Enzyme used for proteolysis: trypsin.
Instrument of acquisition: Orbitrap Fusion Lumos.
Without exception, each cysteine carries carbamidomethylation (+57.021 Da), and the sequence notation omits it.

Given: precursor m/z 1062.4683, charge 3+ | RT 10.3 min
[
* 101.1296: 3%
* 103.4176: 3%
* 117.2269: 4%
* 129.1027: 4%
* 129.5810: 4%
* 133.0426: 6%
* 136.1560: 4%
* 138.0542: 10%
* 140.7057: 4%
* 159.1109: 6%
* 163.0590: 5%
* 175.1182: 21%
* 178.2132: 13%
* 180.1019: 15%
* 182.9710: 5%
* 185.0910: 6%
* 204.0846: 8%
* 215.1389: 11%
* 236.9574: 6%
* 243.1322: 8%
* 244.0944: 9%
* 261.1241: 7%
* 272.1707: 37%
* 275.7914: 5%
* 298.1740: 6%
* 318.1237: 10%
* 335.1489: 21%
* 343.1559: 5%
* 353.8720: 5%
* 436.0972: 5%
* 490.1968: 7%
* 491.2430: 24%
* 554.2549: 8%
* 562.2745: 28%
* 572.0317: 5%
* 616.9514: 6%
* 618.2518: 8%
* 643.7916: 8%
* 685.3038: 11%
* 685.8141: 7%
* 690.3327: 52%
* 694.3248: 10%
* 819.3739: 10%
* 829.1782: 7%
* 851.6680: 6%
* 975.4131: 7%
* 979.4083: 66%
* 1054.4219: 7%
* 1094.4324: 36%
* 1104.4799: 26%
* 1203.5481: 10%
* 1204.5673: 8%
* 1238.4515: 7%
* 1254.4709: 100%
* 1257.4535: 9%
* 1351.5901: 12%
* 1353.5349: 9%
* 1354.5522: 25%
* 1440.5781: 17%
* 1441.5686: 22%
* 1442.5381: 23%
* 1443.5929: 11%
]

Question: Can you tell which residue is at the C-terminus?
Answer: R, that is, arginine.

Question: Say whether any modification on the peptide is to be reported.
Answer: Yes. What should be reported: oxidation on M2.

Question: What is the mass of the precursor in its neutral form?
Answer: Computed: 3184.383 Da. Method: (m/z − 1.00728) × 3.

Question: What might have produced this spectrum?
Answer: LM[+15.9949]DNQNKDQVTTLEVSVCDCEGAAGVCR (very high)

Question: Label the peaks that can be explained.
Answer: imm C(cam) 133.0426, y1 175.1182, internal TL 215.1389, internal LE 243.1322, internal DQ 244.0944, b2 261.1241, y2-NH3 318.1237, y2 335.1489, internal CDC 436.0972, b4 490.1968, y4 491.2430, b5-CH4SO 554.2549, y5 562.2745, b5 618.2518, b11-NH3 2+ 643.7916, y7 690.3327, y8 819.3739, b8 975.4131, y9 979.4083, y10 1094.4324, y11 1254.4709, y12 1353.5349, y13 1440.5781